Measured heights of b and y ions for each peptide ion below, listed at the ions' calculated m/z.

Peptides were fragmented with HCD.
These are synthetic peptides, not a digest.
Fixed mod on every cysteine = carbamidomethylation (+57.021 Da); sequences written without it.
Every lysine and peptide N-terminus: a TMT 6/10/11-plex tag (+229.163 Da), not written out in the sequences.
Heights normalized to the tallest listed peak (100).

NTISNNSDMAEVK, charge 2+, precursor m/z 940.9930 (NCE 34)
344.213, 59 (b1)
376.276, 100 (y1)
445.261, 98 (b2)
475.344, 57 (y2)
558.345, 56 (b3)
604.387, 28 (y3)
645.377, 23 (b4)
675.424, 24 (y4)
759.420, 21 (b5)
806.464, 46 (y5)
873.463, 21 (b6)
921.491, 11 (y6)
960.495, 10 (b7)
1008.523, 16 (y7)
1075.522, 66 (b8)
1122.566, 12 (y8)
1206.562, 18 (b9)
1236.609, 13 (y9)
1277.599, 18 (b10)
1323.641, 29 (y10)
1406.642, 20 (b11)
1436.725, 8 (y11)
1505.710, 11 (b12)
1537.773, 5 (y12)

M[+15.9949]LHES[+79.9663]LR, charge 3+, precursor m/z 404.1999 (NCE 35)
175.119, 100 (y1)
288.203, 55 (y2)
314.178, 23 (b3^2)
361.155, 18 (y5^2)
377.206, 67 (b1)
378.699, 10 (b4^2)
455.201, 5 (y3)
490.290, 46 (b2)
627.349, 4 (b3)

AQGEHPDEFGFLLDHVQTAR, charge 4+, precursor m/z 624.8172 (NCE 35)
175.119, 19 (y1)
246.156, 4 (y2)
301.207, 6 (b1)
347.204, 13 (y3)
356.198, 28 (y6^2)
376.698, 29 (b5^2)
413.712, 8 (y7^2)
425.224, 1 (b6^2)
429.266, 7 (b2)
470.254, 6 (y8^2)
475.262, 57 (y4)
482.738, 28 (b7^2)
486.287, 15 (b3)
526.796, 7 (y9^2)
547.259, 26 (b8^2)
574.331, 58 (y5)
582.293, 7 (y15^3)
600.330, 4 (y10^2)
615.330, 100 (b4)
620.793, 21 (b9^2)
627.980, 2 (y16^3)
628.841, 11 (y11^2)
641.646, 6 (b15^3)
649.304, 69 (b10^2)
702.375, 7 (y12^2)
711.390, 46 (y6)
717.355, 2 (b17^3)
722.838, 43 (b11^2)
752.389, 60 (b5)
766.896, 5 (y13^2)
779.380, 18 (b12^2)
824.410, 10 (y14^2)
826.417, 47 (y7)
835.922, 3 (b13^2)
872.936, 11 (y15^2)
893.436, 23 (b14^2)
939.501, 31 (y8)
964.469, 2 (b7)
1034.498, 4 (y18^2)
1052.585, 16 (y9)
1093.511, 2 (b8)
1199.653, 5 (y10)
1256.675, 11 (y11)
1297.601, 1 (b10)
1403.743, 4 (y12)

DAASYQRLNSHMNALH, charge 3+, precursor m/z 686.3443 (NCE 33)
156.077, 100 (y1)
269.161, 10 (y2)
340.198, 3 (y3)
345.197, 9 (b1)
416.234, 2 (b2)
454.241, 2 (y4)
487.271, 2 (b3)
511.267, 4 (b7^2)
567.809, 1 (b8^2)
574.303, 4 (b4)
585.281, 1 (y5)
624.830, 4 (b9^2)
668.346, 12 (b10^2)
736.876, 27 (b11^2)
737.367, 18 (b5)
802.396, 10 (b12^2)
859.418, 47 (b13^2)
865.425, 2 (b6)
894.936, 39 (b14^2)
951.478, 26 (b15^2)

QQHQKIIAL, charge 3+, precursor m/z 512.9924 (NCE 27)
132.102, 8 (y1)
203.139, 25 (y2)
312.177, 67 (b3^2)
316.223, 8 (y3)
376.206, 100 (b4^2)
457.815, 8 (y6^2)
486.287, 42 (b2)
526.345, 8 (y7^2)
554.835, 92 (b5^2)
611.377, 75 (b6^2)
623.346, 42 (b3)
667.919, 33 (b7^2)
703.438, 17 (b8^2)
786.565, 42 (y5)
914.624, 25 (y6)

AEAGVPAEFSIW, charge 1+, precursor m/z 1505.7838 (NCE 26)
301.207, 3 (b1)
430.250, 6 (b2)
501.287, 7 (b3)
558.308, 15 (b4)
657.377, 100 (b5)
754.430, 3 (b6)
825.467, 12 (b7)
849.414, 28 (y7)
948.483, 2 (y8)
954.509, 28 (b8)
1005.504, 1 (y9)
1076.541, 2 (y10)
1101.578, 23 (b9)
1188.610, 29 (b10)
1205.584, 2 (y11)
1301.694, 51 (b11)

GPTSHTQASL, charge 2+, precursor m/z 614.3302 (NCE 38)
110.071, 39 (Imm-H)
132.102, 6 (y1)
219.134, 12 (y2)
287.192, 5 (b1)
290.171, 2 (y3)
355.195, 66 (b5^2)
405.719, 100 (b6^2)
418.230, 2 (y4)
469.748, 100 (b7^2)
485.292, 16 (b3)
505.267, 68 (b8^2)
548.783, 21 (b9^2)
572.324, 79 (b4)
656.336, 2 (y6)
709.383, 45 (b5)
810.431, 21 (b6)

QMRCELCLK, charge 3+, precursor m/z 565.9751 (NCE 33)
323.189, 40 (b3^2)
325.199, 19 (y3^2)
358.229, 25 (b1)
376.276, 100 (y1)
403.204, 14 (b4^2)
467.725, 67 (b5^2)
489.269, 13 (b2)
489.360, 97 (y2)
524.267, 19 (b6^2)
604.283, 38 (b7^2)
649.390, 90 (y3)
660.825, 12 (b8^2)
669.848, 67 (y8^2)
762.474, 40 (y4)

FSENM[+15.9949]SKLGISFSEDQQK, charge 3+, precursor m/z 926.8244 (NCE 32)
376.276, 62 (y1)
377.239, 38 (b1)
504.334, 25 (y2)
593.313, 25 (b3)
632.393, 100 (y3)
649.844, 25 (b7^2)
706.386, 38 (b8^2)
707.356, 12 (b4)
734.897, 38 (b9^2)
747.420, 25 (y4)
791.439, 38 (b10^2)
834.955, 25 (b11^2)
876.462, 25 (y5)
908.489, 12 (b12^2)
919.525, 25 (y12^2)
963.494, 38 (y6)
1074.040, 38 (b15^2)
1110.563, 12 (y7)
1197.595, 38 (y8)
1310.679, 12 (y9)
1367.700, 12 (y10)

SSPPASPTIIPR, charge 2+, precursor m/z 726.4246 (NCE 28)
175.119, 6 (y1)
272.172, 24 (y2)
317.202, 43 (b1)
385.256, 7 (y3)
404.234, 100 (b2)
476.285, 3 (y9^2)
501.287, 2 (b3)
524.811, 39 (y10^2)
568.327, 2 (y11^2)
669.377, 10 (b5)
696.440, 13 (y6)
756.409, 21 (b6)
783.472, 8 (y7)
854.509, 3 (y8)
951.562, 18 (y9)
954.509, 7 (b8)
1048.615, 76 (y10)
1067.593, 12 (b9)
1135.647, 27 (y11)
1180.677, 22 (b10)